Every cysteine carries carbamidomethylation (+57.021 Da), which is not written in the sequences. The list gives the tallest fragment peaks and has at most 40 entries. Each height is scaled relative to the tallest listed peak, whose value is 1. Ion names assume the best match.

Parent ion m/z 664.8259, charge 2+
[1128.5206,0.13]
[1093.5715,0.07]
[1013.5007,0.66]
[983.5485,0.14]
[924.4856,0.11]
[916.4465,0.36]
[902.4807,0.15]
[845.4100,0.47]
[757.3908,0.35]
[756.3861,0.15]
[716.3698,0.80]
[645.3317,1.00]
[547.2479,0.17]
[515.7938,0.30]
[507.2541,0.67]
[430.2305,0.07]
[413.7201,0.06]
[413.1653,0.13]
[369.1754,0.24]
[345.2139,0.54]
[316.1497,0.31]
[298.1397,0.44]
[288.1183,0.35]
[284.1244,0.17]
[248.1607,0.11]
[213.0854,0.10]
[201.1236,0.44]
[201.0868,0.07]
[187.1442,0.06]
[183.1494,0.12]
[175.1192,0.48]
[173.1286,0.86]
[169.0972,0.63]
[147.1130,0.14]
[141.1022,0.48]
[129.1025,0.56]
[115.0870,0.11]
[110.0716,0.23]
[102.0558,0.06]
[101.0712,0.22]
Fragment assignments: y1 = 175.1192; y6 = 645.3317; y7 = 716.3698; y8 = 845.4100; y9 = 916.4465; y10 = 1013.5007; y10^2+ = 507.2541; y11 = 1128.5206; b2 = 201.1236; b3 = 316.1497; b3-18 = 298.1397; a2 = 173.1286; PA-28 internal = 141.1022; PA internal = 169.0972; AE internal = 201.0868; DP internal = 213.0854; DPA internal = 284.1244; PAEA internal = 369.1754; DPAE internal = 413.1653; imm E = 102.0558
Sequences that fit:
1. SLDPAEAPNATSR, 99%
Mods: none; Explained intensity: 68%; Bond coverage: 7 of 12; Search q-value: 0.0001; Protein match: DNA repair protein (MXAN_3572, Q1D6G1); Protein's organism: Myxococcus xanthus; Precursor neutral mass: 1327.637 Da; Order not shown by the fragments: S1-L2, P8-S12

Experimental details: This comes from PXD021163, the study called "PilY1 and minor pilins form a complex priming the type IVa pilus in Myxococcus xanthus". Source species: Myxococcus xanthus DK 1622. Digestion: trypsin. The instrument in this experiment was Q Exactive.